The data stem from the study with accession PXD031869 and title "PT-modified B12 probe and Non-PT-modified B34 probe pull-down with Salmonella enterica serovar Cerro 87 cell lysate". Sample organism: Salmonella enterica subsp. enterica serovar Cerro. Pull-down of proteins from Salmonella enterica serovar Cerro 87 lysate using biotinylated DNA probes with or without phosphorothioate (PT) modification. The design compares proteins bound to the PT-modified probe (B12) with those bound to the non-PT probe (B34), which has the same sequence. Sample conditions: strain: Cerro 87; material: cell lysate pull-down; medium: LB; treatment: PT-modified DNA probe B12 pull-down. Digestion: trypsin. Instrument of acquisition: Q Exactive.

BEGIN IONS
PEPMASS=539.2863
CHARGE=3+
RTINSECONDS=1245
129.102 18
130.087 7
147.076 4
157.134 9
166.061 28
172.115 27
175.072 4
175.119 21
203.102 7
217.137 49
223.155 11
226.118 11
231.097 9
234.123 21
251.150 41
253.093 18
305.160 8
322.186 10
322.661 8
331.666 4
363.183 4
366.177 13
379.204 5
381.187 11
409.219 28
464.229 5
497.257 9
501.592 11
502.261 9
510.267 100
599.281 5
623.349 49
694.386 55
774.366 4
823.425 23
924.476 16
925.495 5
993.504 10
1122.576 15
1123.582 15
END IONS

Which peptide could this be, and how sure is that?
1. IHDKPTTEAITSFR | 99%

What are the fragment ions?
175.119 y1; 203.102 int. TT; 223.155 a2; 231.097 int. TE; 251.150 b2; 253.093 int. HD; 305.160 y2-NH3; 322.186 y2; 366.177 b3; 381.187 int. HDK; 409.219 y3; 497.257 b9++; 501.592 y13+++; 510.267 y4; 623.349 y5; 694.386 y6; 823.425 y7; 924.476 y8; 993.504 b9; 1122.576 y10; 1123.582 y10 M+1